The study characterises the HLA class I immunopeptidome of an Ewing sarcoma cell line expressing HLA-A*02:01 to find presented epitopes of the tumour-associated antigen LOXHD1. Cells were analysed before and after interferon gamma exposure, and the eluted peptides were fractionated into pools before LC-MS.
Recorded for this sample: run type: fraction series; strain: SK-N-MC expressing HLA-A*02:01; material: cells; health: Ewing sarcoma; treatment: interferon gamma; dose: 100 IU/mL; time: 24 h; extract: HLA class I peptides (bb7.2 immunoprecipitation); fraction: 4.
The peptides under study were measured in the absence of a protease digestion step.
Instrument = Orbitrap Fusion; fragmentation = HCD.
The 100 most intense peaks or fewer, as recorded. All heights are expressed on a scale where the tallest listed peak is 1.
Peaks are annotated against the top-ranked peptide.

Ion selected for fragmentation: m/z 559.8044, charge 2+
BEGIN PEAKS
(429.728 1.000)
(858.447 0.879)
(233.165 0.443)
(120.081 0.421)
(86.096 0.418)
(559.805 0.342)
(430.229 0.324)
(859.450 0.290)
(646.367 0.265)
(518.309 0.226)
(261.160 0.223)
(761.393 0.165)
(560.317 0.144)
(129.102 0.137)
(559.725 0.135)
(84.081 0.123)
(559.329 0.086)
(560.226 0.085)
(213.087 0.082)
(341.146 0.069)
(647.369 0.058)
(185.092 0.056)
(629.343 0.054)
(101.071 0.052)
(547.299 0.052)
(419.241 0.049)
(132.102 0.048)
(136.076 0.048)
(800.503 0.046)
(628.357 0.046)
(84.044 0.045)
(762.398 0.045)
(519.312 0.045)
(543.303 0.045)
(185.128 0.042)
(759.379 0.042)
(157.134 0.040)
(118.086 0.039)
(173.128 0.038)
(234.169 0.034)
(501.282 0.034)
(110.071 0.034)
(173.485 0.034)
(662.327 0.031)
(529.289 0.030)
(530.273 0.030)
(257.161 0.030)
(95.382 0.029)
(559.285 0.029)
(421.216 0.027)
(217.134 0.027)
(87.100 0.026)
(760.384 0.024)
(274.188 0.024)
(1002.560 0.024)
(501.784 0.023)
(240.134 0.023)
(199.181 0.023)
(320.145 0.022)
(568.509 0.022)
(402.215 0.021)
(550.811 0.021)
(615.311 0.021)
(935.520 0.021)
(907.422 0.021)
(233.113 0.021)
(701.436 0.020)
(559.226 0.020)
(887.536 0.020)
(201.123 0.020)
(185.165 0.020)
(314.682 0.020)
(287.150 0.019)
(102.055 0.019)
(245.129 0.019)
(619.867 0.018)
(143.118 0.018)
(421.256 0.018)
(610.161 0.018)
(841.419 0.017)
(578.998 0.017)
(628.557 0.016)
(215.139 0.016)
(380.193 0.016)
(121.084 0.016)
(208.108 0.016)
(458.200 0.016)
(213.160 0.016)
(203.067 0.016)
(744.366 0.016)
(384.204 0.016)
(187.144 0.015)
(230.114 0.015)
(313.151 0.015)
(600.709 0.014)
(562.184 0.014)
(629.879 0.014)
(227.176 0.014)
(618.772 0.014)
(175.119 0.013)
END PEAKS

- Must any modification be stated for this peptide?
  The answer is no.

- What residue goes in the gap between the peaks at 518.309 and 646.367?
  The two peaks differ by 128.058; this matches glutamine (Q), residue mass 128.059.

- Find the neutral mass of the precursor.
  1117.594 Da, from (m/z − 1.00728) × 2.

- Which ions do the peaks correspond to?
  118.086 y(1) +V, 274.188 y(2) +R, 421.256 y(3) +F, 518.309 y(4) +P, 646.367 y(5) +Q, 761.393 y(6) +D, 858.447 y(7) +P, 429.728 y(7)(2+), 261.160 b(2) +FI, 257.161 y(2)-NH3, 501.282 y(4)-NH3, 629.343 y(5)-NH3, 744.366 y(6)-NH3, 841.419 y(7)-NH3, 421.216 y(7)-NH3(2+), 233.165 a(2), 559.805 precursor(2+), 185.092 internal PD-CO, 213.087 internal PD, 217.134 internal PF-CO, 245.129 internal PF, 341.146 internal PDQ, 529.289 internal QPFR, 84.044 immonium Q-NH3, 86.096 immonium L/I, 101.071 immonium Q, 120.081 immonium F, 87.100 immonium L/I+i, 121.084 immonium F+i, 234.169 a(2)+i, 430.229 y(7)(2+)+i, 519.312 y(4)+i, 647.369 y(5)+i, 762.398 y(6)+i, 859.450 y(7)+i

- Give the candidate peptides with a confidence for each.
  - FIPDQPFRV (high)

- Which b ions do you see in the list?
  b2.